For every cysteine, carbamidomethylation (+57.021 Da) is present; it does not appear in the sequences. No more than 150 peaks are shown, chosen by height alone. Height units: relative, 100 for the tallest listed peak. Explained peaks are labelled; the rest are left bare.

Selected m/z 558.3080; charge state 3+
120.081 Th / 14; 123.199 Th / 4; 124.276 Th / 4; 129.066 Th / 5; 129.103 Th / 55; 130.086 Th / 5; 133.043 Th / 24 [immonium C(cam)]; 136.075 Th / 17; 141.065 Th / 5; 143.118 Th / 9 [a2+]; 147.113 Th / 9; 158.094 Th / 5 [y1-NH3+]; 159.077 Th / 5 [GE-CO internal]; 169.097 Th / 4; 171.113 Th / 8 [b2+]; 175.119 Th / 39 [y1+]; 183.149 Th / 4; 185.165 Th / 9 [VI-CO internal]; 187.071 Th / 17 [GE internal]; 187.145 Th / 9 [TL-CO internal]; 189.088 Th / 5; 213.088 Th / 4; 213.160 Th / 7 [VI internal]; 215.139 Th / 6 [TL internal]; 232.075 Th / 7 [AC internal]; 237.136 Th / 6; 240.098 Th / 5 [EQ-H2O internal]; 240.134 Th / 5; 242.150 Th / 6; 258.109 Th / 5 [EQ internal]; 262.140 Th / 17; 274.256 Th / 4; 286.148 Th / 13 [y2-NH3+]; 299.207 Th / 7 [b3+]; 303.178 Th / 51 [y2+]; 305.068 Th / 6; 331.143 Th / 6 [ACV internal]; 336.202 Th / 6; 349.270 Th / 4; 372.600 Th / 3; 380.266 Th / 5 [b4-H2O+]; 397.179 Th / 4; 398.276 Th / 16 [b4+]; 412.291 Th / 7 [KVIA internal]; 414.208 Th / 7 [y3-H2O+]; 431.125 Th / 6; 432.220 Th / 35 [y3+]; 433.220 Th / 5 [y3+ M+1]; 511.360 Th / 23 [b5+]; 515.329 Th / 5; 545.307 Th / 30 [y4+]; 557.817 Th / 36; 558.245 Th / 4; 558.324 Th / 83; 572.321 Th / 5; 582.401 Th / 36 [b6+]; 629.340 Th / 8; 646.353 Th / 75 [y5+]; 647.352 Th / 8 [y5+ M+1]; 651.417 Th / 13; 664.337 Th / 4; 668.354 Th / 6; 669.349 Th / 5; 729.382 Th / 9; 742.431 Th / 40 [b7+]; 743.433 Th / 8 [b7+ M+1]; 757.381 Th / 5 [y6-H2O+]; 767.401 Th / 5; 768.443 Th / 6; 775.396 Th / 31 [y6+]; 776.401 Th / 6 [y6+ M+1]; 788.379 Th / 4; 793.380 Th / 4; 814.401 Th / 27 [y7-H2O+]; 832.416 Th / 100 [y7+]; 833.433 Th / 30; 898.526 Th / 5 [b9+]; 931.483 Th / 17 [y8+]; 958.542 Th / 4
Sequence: GLKVIACVGETLEQR - very strong, 99%
Monoisotopic mass: 1671.8978 Da
Precursor mass error: +2.6 ppm
Explained intensity: 62%
Bonds covered: 13 of 14
Measured neutral mass: 1671.902 Da
Peptide ends: one end was not made by the enzyme

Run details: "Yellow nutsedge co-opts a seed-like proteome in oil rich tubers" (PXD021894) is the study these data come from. Sample details: organism: Cyperus esculentus var. sativus. The digest was prepared with trypsin. The fragmentation method was HCD, and the measurements were made on Q Exactive HF.